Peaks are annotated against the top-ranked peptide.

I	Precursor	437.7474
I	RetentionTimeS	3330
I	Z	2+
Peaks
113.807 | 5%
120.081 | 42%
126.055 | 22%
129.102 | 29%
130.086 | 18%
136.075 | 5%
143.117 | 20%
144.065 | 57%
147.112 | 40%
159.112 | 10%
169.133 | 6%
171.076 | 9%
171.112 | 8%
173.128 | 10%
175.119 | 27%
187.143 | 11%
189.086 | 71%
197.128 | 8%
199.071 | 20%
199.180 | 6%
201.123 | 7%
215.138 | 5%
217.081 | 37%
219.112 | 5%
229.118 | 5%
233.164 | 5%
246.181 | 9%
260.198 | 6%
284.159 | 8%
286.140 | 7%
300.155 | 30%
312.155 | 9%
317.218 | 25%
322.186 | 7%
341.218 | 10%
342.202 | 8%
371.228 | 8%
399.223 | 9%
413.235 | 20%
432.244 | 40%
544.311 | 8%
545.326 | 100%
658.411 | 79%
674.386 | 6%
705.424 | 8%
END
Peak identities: 129.10 [y1-H2O], 130.09 [y1-NH3], 143.12 [internal-AV-CO], 147.11 [y1], 171.11 [internal-AV], 187.14 [internal-TL-CO], 189.09 [a2], 197.13 [internal-TL-H2O], 199.07 [b2-H2O], 201.12 [internal-LD-CO], 215.14 [internal-TL], 217.08 [b2], 229.12 [internal-LD], 246.18 [y2], 286.14 [internal-DAV], 300.16 [internal-LDA], 312.16 [b3-H2O], 317.22 [y3], 342.20 [internal-LLD], 371.23 [y7-H2O²⁺], 399.22 [internal-LDAV], 413.24 [internal-LLDA], 432.24 [y4], 545.33 [y5], 658.41 [y6]
Candidate: DTLLDAVK (high)
Calculated mass: 873.4807 Da
Precursor error: -0.6 ppm
Share of listed intensity explained: 70%
Order not fixed by the main ion series: D1-T2

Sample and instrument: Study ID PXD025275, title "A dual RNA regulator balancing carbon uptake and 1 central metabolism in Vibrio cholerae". Sample organism: Vibrio cholerae O1 biovar El Tor str. N16961. Sample details: material: cell lysate immunoprecipitate; genotype: wild type with SPA-tagged vcdP over-expression plasmid; treatment: anti-FLAG pull-down; medium: LB; time: mid-log phase. The peptides result from digestion with trypsin. MS/MS on Q Exactive Plus, fragmentation by HCD.